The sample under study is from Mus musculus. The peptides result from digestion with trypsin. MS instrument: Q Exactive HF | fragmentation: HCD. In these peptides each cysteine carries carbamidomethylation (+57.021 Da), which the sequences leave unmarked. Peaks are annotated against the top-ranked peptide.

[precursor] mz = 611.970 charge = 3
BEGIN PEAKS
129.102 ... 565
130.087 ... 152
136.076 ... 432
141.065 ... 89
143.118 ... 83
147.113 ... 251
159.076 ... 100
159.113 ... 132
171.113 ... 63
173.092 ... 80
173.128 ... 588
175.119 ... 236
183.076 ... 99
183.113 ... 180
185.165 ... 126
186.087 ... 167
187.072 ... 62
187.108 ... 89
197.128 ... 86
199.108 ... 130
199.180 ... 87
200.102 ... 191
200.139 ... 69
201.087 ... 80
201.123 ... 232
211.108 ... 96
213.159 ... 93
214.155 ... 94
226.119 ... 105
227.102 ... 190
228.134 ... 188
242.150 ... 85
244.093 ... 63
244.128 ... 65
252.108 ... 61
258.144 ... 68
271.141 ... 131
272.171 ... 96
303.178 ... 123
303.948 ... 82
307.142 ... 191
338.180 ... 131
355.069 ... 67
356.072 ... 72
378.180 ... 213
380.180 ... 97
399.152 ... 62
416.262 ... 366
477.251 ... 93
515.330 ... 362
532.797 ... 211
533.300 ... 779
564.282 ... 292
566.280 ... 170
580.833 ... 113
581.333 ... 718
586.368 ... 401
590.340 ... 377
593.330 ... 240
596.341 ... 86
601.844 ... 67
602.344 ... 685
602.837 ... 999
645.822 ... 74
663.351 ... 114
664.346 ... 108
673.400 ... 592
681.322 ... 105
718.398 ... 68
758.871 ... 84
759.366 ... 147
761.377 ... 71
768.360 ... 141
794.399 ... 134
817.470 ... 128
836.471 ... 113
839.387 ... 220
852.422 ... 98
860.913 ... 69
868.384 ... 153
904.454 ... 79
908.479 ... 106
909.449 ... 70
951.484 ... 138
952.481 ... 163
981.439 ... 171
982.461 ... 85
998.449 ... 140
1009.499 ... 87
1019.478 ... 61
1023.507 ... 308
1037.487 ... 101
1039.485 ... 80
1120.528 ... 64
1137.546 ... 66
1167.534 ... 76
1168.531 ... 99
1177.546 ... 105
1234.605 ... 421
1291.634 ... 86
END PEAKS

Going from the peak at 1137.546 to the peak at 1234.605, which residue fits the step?
Taking the difference yields 97.059, in agreement with proline (P), residue mass 97.053.

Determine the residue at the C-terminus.
Arginine, R.

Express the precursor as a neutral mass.
The neutral mass is 1832.888 Da, from (m/z − 1.00728) × 3.

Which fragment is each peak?
175.119 y1 +R, 303.178 y2 +Q, 416.262 y3 +L, 515.330 y4 +V, 586.368 y5 +A, 673.400 y6 +S, 836.471 y7 +Y, 951.484 y8 +D, 1137.546 y10 +AD, 1234.605 y11 +P, 860.913 y15^2, 228.134 b2 +LN, 998.449 b9, 1120.528 y10-17, 211.108 b2-17, 200.139 a2, 258.144 int(SAV), 399.152 int(PADD), 136.076 imm. Y, 952.481 y8+i

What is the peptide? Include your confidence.
1) LNEDKPADDYSAVLQR | confident

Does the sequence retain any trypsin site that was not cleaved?
None.

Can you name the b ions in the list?
b2 and b9.

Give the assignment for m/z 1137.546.
m/z 1137.546, ion y10, the last 10 residues (ADDYSAVLQR), charge 1+.